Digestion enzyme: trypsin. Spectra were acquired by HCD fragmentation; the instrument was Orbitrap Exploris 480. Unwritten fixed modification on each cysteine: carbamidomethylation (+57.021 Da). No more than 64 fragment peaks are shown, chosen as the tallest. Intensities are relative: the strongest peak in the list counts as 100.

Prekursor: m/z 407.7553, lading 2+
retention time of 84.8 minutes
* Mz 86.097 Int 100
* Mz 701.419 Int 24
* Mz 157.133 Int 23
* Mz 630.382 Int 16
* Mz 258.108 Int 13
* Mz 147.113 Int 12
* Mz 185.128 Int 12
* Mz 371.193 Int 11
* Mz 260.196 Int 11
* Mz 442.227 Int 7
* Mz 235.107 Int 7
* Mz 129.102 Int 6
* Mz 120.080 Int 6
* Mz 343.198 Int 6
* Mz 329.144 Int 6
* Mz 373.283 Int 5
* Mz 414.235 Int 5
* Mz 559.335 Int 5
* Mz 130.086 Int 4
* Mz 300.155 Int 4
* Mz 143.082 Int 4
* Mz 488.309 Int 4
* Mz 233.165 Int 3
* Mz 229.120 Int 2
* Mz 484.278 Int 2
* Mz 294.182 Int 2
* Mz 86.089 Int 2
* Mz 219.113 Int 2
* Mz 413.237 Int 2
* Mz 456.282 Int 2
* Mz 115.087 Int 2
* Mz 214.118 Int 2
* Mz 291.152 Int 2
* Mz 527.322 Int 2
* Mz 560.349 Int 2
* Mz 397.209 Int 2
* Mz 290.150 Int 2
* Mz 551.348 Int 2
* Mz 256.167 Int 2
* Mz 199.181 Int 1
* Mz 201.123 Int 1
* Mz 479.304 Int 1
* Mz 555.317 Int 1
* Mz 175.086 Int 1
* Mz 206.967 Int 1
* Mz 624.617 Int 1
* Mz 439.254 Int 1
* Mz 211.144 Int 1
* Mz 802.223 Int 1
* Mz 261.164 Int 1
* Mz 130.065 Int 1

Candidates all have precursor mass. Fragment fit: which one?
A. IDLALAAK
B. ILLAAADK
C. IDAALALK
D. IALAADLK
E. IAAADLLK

Answer: E
b and y ions matched in the spectrum: 4 for A, 2 for B, 8 for C, 6 for D and 11 for E.

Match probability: 99%
Identified fragments: imm. L/I at 86.097; internal-AA-CO at 115.087; y1-H2O at 129.102; y1-NH3 at 130.086; internal-AA at 143.082; y1 at 147.113; a2 at 157.133; b2 at 185.128; internal-DL-CO at 201.123; internal-AAA at 214.118; internal-DL at 229.120; b3 at 256.167; internal-AAD at 258.108; y2 at 260.196; internal-ADL at 300.155; internal-AAAD at 329.144; internal-AADL at 371.193; y3 at 373.283; internal-ADLL at 413.237; a5 at 414.235; b5 at 442.227; y4 at 488.309; a6 at 527.322; b6 at 555.317; y5 at 559.335; y6 at 630.382; y7 at 701.419